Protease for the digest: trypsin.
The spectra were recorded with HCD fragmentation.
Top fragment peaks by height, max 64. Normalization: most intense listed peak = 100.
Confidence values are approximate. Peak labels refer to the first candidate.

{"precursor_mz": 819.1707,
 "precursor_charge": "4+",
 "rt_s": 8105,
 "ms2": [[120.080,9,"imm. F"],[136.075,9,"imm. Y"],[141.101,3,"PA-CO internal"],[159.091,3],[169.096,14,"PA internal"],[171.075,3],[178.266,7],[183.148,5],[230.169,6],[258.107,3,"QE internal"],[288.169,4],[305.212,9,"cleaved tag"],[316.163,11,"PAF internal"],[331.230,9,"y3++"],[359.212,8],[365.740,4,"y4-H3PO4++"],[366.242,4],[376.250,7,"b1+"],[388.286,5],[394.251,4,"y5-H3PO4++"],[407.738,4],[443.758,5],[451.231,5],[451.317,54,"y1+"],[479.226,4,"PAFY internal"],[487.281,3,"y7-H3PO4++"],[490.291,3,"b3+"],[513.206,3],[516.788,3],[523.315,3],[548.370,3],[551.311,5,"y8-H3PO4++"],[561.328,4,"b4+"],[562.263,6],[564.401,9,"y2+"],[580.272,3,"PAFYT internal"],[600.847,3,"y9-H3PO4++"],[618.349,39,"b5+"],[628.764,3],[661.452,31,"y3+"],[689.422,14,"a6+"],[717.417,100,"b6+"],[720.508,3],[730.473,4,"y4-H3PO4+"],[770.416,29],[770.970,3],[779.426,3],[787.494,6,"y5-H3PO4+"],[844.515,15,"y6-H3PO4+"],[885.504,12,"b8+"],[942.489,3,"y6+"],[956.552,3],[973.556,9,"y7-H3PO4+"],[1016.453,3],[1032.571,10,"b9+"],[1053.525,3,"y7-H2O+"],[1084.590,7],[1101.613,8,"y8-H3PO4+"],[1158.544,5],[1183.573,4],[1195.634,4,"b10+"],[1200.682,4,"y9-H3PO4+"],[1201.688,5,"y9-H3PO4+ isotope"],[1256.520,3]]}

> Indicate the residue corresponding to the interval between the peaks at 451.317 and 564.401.
The residue mass of leucine or isoleucine (L/I) is 113.084, which matches the gap of 113.084.

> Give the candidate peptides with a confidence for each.
[TMTpro]-AGGAGVPAFYTSTGYGTLVQEGGS[Phospho]PIK[TMTpro], probability 99%

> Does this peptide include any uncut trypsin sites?
Count: 0.